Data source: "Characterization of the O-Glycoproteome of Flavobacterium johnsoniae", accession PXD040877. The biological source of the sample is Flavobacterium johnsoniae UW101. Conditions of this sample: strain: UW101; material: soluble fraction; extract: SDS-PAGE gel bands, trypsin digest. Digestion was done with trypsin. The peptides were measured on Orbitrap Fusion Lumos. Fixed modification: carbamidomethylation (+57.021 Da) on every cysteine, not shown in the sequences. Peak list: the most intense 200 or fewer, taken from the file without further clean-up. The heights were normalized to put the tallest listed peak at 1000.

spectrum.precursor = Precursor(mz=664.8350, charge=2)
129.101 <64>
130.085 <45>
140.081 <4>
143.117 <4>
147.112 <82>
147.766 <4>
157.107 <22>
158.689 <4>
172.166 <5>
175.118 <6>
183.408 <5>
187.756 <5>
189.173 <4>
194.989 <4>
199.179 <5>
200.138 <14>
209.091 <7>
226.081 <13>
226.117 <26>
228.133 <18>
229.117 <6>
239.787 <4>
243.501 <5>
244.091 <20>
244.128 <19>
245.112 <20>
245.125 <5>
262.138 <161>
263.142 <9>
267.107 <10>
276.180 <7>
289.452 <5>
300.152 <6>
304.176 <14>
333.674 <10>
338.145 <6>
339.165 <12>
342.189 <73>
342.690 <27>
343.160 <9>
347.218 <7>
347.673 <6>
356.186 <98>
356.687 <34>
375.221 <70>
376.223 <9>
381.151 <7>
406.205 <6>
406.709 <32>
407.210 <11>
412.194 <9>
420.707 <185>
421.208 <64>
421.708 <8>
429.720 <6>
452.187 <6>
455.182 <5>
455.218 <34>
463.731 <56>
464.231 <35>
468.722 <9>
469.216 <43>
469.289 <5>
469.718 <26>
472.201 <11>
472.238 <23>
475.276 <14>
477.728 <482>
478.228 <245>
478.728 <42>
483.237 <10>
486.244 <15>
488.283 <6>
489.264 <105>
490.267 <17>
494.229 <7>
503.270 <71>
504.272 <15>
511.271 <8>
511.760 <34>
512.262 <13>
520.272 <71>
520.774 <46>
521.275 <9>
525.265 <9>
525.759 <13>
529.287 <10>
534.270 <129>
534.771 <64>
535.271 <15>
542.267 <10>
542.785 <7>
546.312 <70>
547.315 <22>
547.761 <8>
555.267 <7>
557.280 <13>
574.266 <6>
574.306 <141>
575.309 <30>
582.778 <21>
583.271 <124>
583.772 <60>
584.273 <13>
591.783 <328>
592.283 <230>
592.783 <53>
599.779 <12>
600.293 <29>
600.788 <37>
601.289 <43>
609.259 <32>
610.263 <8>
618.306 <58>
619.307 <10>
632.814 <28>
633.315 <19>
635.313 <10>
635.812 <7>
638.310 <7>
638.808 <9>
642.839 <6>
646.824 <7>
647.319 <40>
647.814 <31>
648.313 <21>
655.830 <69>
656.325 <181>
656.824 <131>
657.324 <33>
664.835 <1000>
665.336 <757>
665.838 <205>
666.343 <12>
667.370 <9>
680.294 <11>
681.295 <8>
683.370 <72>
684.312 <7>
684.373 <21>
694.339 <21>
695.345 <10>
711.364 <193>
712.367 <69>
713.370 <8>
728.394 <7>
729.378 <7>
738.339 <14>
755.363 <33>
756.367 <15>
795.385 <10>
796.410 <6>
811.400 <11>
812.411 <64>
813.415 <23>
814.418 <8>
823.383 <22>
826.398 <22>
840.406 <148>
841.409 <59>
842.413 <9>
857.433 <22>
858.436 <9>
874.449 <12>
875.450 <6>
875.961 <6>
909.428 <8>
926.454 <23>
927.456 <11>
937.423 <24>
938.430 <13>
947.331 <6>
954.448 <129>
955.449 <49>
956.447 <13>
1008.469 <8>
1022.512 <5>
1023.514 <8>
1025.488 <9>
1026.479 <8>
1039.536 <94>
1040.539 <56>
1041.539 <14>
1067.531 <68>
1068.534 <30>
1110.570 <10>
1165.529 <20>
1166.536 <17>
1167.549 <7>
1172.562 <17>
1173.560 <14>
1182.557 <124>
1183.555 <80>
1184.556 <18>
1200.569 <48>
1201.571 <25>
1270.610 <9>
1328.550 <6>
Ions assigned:
147.112	y1
262.138	y2
375.221	y3
489.264	y4
618.306	y5
755.363	y6
826.398	y7
1025.488	y9
1172.562	y10
304.176	b2
503.270	b4
574.306	b5
711.364	b6
356.186	b6^2
840.406	b7
420.707	b7^2
954.448	b8
477.728	b8^2
1067.531	b9
534.270	b9^2
1182.557	b10
591.783	b10^2
129.101	y1-18
130.085	y1-17
244.128	y2-18
245.112	y2-17
472.238	y4-17
600.293	y5-18
738.339	y6-17
1008.469	y9-17
486.244	b4-17
557.280	b5-17
694.339	b6-17
347.673	b6-17^2
823.383	b7-17
412.194	b7-17^2
937.423	b8-17
468.722	b8-18^2
469.216	b8-17^2
525.265	b9-18^2
525.759	b9-17^2
1165.529	b10-17
582.778	b10-18^2
583.271	b10-17^2
276.180	a2
347.218	a3
475.276	a4
546.312	a5
683.370	a6
812.411	a7
926.454	a8
1039.536	a9
655.830	precursor-18^2
656.325	precursor-17^2
664.835	precursor^2
200.138	internal-NL-28
226.081	internal-EN-18
228.133	internal-NL
229.117	internal-LD
244.091	internal-EN
267.107	internal-HE
338.145	internal-AHE
343.160	internal-NLD
381.151	internal-HEN
452.187	internal-AHEN
472.201	internal-ENLD
494.229	internal-HENL
263.142	y2 13C
356.687	b6^2 13C
376.223	y3 13C
421.208	b7^2 13C
421.708	b7^2 13C2
469.718	b8-17^2 13C
478.228	b8^2 13C
478.728	b8^2 13C2
490.267	y4 13C
504.272	b4 13C
534.771	b9^2 13C
535.271	b9^2 13C2
547.315	a5 13C
575.309	b5 13C
583.772	b10-17^2 13C
584.273	b10-17^2 13C2
592.283	b10^2 13C
592.783	b10^2 13C2
619.307	y5 13C
656.824	precursor-17^2 13C
657.324	precursor-17^2 13C2
665.336	precursor^2 13C
665.838	precursor^2 13C2
666.343	precursor^2 13C3
684.373	a6 13C
695.345	b6-17 13C
712.367	b6 13C
713.370	b6 13C2
756.367	y6 13C
813.415	a7 13C
814.418	a7 13C2
841.409	b7 13C
842.413	b7 13C2
927.456	a8 13C
938.430	b8-17 13C
955.449	b8 13C
956.447	b8 13C2
1040.539	a9 13C
1041.539	a9 13C2
1068.534	b9 13C
1166.536	b10-17 13C
1167.549	b10-17 13C2
1173.560	y10 13C
1183.555	b10 13C
1184.556	b10 13C2
ID: RFAQAHENLDK, strong, 95%
Theoretical neutral mass: 1327.6633 Da
Precursor mass error: -5.9 ppm
Intensity explained: 86%
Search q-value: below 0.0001
Precursor neutral mass: 1327.655 Da
Residues the ladder does not order: A3-Q4